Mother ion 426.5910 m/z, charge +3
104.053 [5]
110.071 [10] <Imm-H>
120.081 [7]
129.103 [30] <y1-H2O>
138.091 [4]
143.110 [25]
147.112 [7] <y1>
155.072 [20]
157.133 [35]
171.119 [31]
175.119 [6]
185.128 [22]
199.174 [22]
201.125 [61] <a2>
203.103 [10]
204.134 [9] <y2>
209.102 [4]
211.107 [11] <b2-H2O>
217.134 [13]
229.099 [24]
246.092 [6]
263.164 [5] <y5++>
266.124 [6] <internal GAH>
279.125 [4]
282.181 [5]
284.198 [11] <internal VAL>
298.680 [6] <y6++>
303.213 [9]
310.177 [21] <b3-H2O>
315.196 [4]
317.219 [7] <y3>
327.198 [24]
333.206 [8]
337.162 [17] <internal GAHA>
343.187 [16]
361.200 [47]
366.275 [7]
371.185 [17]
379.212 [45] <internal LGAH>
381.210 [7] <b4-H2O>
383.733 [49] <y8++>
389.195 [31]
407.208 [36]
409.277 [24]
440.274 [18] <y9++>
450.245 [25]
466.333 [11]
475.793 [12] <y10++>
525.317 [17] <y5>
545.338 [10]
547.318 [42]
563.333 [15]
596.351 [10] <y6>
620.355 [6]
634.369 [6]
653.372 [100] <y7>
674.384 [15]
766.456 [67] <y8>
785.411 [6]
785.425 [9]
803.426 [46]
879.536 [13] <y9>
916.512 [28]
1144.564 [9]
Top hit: EVVALLGAHALGK, 0.99
Modifications: none
Molecular formula: C58H100N16O16
Share of listed intensity explained: 44%
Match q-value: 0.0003
Precursor neutral mass: 1276.751 Da
Order taken from the database: E1-V3, H9-A10

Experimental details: Digestion: trypsin.